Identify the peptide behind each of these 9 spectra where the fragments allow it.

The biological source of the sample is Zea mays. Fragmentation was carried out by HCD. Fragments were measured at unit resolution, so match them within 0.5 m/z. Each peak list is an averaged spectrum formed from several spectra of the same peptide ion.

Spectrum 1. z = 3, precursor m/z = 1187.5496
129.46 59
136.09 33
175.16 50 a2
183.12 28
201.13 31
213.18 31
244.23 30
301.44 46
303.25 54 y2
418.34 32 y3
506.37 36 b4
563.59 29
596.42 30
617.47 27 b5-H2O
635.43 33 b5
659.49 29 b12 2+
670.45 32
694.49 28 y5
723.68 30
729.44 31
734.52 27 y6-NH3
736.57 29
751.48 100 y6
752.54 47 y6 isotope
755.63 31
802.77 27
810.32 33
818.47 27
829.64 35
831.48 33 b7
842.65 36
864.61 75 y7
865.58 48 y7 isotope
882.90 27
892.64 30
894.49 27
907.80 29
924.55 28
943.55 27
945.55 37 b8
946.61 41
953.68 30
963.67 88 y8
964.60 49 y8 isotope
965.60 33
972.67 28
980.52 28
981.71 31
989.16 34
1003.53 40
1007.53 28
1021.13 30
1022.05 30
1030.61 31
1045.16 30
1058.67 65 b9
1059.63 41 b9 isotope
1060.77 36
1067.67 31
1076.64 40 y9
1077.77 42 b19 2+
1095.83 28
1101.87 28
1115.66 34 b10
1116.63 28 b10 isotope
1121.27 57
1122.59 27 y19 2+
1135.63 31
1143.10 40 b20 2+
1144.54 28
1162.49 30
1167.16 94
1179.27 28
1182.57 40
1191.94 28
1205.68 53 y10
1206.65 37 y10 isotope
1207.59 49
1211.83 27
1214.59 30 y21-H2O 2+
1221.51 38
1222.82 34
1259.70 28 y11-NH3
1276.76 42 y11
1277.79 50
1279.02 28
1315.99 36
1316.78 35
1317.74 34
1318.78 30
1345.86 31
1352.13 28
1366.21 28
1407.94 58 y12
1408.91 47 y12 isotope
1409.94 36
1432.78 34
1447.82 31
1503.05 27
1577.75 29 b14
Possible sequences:
1. SDFREPVNIGSDEMVSM[+15.9949]NEMAEIVLGFEDRK	fair, 70%
2. SDFREPVNIGSDEM[+15.9949]VSMNEMAEIVLGFEDRK	speculative, 20%
3. SDFREPVNIGSDEMVSMNEM[+15.9949]AEIVLGFEDRK	speculative, 5%
The peaks do not settle the modification site.

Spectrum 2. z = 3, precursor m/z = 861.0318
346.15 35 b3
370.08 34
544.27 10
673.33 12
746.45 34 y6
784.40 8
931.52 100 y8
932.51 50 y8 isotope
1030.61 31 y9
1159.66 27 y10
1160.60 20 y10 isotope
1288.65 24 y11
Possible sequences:
1. SEEEEESSEEQEEVGQGYHTIR	good, 90%
Protein's organism: Zea mays

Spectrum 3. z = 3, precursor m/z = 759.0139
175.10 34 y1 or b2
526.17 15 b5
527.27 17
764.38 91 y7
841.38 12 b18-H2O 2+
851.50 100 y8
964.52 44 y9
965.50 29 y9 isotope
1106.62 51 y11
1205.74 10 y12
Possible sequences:
1. SSS[+79.9663]AIGGSDDLVAALSGMNLSSR	speculative, 30%
2. SS[+79.9663]SAIGGSDDLVAALSGMNLSSR	speculative, 30%
3. S[+79.9663]SSAIGGSDDLVAALSGMNLSSR	speculative, 20%
4. SSSAIGGS[+79.9663]DDLVAALSGMNLSSR	speculative, 5%
The peaks do not settle the modification site.

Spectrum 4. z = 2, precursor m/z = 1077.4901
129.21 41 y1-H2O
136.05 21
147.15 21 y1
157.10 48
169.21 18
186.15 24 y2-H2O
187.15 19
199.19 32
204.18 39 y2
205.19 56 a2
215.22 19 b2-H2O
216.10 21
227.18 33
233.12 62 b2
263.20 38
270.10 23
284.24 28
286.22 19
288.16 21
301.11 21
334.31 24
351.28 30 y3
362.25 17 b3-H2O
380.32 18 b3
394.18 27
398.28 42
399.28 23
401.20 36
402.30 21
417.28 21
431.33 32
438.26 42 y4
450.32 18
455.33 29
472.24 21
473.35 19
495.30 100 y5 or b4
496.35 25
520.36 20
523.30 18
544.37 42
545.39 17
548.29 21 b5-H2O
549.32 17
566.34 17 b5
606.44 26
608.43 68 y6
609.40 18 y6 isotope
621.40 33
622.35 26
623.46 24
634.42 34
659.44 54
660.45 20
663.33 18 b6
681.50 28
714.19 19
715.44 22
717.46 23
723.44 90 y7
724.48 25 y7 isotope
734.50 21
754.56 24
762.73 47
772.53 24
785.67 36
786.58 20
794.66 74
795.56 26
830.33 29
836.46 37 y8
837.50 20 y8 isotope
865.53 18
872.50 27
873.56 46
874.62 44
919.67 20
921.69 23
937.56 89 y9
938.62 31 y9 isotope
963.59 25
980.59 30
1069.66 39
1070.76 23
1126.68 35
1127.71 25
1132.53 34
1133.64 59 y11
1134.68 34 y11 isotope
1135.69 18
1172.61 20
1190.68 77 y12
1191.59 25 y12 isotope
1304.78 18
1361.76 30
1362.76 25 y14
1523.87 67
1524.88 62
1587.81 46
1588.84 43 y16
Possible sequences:
1. TMFDAPEGN[+0.9840]GPVTIDLGSM[+15.9949]GK	firm, 99%

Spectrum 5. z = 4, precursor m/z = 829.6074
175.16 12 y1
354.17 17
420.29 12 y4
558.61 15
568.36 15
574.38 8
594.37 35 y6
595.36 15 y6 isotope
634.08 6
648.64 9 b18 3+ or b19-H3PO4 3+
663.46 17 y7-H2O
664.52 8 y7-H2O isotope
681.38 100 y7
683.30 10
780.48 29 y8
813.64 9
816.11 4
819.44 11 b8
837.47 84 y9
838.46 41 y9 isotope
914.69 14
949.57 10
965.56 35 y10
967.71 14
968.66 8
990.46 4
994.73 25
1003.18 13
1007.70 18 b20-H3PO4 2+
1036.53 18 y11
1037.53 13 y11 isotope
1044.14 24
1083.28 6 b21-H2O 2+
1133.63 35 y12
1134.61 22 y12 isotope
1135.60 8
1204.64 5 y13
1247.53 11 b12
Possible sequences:
1. TNSQGHGHGHPHPS[+79.9663]PPAS[+79.9663]PAAPAQGVSSSASSR	tentative, 55%
2. T[+79.9663]NSQGHGHGHPHPSPPAS[+79.9663]PAAPAQGVSSSASSR	speculative, 15%
3. T[+79.9663]NSQGHGHGHPHPS[+79.9663]PPASPAAPAQGVSSSASSR	speculative, 10%
4. TNS[+79.9663]QGHGHGHPHPSPPAS[+79.9663]PAAPAQGVSSSASSR	speculative, 5%
The peaks do not settle the modification site.

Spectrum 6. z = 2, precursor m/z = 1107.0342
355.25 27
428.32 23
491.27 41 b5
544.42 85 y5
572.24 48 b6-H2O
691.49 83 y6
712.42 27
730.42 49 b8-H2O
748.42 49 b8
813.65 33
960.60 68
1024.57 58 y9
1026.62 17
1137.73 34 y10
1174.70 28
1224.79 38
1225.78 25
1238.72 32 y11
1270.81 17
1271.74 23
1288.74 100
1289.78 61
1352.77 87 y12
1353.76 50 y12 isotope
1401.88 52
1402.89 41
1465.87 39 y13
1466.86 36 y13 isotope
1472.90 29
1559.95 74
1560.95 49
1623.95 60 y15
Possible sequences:
1. SGC[+57.0215]EGVSAINTIM[+15.9949]SVM[+15.9949]GINLK	good, 90%

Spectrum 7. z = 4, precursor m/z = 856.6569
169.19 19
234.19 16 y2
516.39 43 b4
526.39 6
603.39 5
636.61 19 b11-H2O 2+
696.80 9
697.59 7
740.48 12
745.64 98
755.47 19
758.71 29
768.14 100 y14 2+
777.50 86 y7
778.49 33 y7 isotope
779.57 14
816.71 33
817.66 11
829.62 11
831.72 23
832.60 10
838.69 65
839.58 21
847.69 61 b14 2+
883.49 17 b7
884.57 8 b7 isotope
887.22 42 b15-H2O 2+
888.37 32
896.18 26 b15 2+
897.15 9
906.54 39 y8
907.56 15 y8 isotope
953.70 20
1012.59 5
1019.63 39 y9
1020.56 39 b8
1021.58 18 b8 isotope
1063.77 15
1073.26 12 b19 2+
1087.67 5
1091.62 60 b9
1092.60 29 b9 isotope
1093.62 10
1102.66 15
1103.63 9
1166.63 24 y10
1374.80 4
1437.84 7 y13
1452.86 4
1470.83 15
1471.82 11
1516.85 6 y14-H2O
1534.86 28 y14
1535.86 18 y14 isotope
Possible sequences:
1. RLMDYGFHAPTMSWPVPGTLM[+15.9949]IEPTESESK	firm, 98%

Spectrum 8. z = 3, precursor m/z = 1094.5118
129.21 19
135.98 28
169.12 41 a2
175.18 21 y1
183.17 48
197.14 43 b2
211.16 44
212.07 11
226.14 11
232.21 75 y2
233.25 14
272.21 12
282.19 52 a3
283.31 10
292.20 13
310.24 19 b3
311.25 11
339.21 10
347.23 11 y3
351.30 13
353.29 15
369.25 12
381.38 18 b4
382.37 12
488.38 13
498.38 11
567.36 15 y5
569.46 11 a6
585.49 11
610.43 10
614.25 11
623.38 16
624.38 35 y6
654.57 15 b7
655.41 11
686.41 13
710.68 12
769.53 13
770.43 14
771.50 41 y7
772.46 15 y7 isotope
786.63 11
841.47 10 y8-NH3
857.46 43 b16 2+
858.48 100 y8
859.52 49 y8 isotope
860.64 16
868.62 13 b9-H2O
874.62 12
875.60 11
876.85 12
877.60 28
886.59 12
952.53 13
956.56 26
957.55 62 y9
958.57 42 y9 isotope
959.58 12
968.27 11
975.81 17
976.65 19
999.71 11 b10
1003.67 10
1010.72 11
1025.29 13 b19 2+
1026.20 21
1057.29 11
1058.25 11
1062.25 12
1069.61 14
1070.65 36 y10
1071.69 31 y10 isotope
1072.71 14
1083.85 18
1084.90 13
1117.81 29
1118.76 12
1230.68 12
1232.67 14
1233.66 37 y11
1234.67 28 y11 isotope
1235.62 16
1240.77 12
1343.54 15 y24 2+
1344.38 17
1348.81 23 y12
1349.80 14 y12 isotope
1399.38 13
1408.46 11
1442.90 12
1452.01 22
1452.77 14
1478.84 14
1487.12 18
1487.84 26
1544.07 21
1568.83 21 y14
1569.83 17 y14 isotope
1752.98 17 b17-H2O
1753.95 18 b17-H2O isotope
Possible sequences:
1. VPLASEGMTLVHSNYNGYDYLVSFGGYN[+0.9840]GR	firm, 99%

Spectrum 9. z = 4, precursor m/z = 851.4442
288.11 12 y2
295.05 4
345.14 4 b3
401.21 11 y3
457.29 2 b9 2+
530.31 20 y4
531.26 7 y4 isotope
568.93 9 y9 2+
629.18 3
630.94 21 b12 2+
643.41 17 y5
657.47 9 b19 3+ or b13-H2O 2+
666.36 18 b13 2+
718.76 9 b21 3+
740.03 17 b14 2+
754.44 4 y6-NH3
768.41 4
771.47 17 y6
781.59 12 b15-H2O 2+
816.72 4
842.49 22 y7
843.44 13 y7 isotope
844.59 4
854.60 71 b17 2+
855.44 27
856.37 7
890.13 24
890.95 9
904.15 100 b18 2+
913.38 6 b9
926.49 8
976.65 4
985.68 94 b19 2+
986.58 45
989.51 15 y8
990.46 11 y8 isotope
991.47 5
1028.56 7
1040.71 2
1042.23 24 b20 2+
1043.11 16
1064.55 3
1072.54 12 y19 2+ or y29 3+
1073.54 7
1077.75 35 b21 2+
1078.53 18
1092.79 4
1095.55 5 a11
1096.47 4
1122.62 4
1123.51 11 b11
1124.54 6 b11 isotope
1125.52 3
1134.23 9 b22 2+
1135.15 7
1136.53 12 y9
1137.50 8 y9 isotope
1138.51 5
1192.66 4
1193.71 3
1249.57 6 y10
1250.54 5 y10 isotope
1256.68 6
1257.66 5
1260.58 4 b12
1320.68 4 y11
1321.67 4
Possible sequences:
1. STRPEGDLGPLHAFTAGVYIALM[+15.9949]M[+15.9949]AQIEILR	firm, 99%